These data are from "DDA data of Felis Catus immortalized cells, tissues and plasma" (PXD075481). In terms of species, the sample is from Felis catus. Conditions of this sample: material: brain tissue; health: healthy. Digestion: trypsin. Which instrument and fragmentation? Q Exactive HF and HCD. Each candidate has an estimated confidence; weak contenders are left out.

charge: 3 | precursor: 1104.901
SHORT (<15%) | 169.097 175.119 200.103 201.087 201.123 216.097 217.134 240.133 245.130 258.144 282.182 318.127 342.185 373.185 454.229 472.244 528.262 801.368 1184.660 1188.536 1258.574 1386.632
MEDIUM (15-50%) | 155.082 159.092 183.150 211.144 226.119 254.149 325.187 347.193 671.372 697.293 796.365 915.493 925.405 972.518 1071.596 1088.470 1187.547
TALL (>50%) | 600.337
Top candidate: EALDHMVEYVAQNTPIMWLVGPFAPGVAEK
Probability: 99%
Formula: C152H230N36O43S2 | Explained intensity: 90% | Bonds covered: 16 of 29 | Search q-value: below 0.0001 | Taxon: Felis catus | Precursor neutral mass: 3311.681 Da | Order taken from the database: E1-A2, L3-M6, N13-T14, P15-W18, P22-F23, P25-V27, A28-K30
Matched peaks:
- y3, 347.193
- y6, 600.337
- y7, 671.372
- y9, 915.493
- y10, 972.518
- y11, 1071.596
- y12, 1184.660
- b2, 201.087
- b6, 697.293
- b7, 796.365
- b8, 925.405
- b9, 1088.470
- b10, 1187.547
- b11, 1258.574
- b12, 1386.632
- b14++, 801.368
- y2-H2O, 258.144
- internal GP, 155.082
- internal AP, 169.097
- internal PI-CO, 183.150
- internal AQ, 200.103
- internal PI, 211.144
- internal NT, 216.097
- internal APG, 226.119
- internal IM, 245.130
- internal VGP, 254.149
- internal MW, 318.127
- internal APGV, 325.187
- internal PIM, 342.185
- internal GPFA, 373.185
- internal PGVAE, 454.229
- internal PIMW, 528.262
- imm W, 159.092